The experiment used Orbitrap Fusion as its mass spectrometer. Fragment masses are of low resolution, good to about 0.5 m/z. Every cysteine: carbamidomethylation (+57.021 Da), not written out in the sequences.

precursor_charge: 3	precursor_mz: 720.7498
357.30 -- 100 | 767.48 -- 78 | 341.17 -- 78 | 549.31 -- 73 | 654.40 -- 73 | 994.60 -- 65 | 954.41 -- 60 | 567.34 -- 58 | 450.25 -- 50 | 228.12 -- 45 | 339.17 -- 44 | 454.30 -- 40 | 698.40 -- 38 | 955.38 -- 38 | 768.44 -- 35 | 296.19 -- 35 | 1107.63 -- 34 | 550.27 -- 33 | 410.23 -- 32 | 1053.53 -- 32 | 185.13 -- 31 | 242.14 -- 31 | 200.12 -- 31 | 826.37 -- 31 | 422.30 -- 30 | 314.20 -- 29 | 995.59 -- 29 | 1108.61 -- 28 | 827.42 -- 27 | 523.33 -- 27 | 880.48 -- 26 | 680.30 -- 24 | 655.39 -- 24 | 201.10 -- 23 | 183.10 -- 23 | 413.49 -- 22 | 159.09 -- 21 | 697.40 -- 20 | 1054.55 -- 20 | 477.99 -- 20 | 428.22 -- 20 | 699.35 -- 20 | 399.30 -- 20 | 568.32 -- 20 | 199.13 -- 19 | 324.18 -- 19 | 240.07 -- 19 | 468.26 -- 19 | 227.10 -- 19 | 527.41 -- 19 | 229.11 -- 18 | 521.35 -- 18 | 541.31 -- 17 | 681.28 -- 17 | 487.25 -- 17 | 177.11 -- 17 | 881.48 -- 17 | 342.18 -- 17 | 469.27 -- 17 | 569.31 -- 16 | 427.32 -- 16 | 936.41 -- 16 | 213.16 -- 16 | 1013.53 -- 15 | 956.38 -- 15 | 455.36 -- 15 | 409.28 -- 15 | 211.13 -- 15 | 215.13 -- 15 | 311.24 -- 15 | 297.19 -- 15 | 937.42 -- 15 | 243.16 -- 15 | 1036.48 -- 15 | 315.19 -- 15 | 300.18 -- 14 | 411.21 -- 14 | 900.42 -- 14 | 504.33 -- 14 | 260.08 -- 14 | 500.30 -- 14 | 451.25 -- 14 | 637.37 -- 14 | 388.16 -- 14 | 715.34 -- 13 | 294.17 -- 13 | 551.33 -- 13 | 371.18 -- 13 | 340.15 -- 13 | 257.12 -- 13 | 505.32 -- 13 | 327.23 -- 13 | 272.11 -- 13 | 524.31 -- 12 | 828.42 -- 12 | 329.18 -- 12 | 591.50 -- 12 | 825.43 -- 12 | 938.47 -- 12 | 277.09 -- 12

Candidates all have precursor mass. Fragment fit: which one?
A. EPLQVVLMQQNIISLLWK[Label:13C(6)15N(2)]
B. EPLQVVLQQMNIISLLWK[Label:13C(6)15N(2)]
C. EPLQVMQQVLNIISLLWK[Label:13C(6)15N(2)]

Selected: C, EPLQVMQQVLNIISLLWK[Label:13C(6)15N(2)]. Matched b and y ions stand at 12 for A, 12 for B and 17 for C.

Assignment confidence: strong, 90%
Also possible: EPLQVMQQVLNIILSLWK[Label:13C(6)15N(2)], very weak, 5%
Fragment matches for the first candidate:
767.48  y6
341.17  y2
549.31  y4-H2O or b5-H2O
654.40  y5
994.60  y8
954.41  b8
567.34  y4 or b5
450.25  b4-H2O
454.30  y3
698.40  b6
955.38  b8 isotope
768.44  y6 isotope
1107.63  y9
1053.53  b9
826.37  b7
995.59  y8 isotope
1108.61  y9 isotope
880.48  y7
680.30  b6-H2O
655.39  y5 isotope
159.09  W immonium
697.40  b12++
1054.55  b9 isotope
699.35  b6 isotope
199.13  a2
324.18  y2-NH3
468.26  b4
227.10  b2
527.41  b9++
881.48  y7 isotope
936.41  b8-H2O
455.36  y3 isotope
637.37  y5-NH3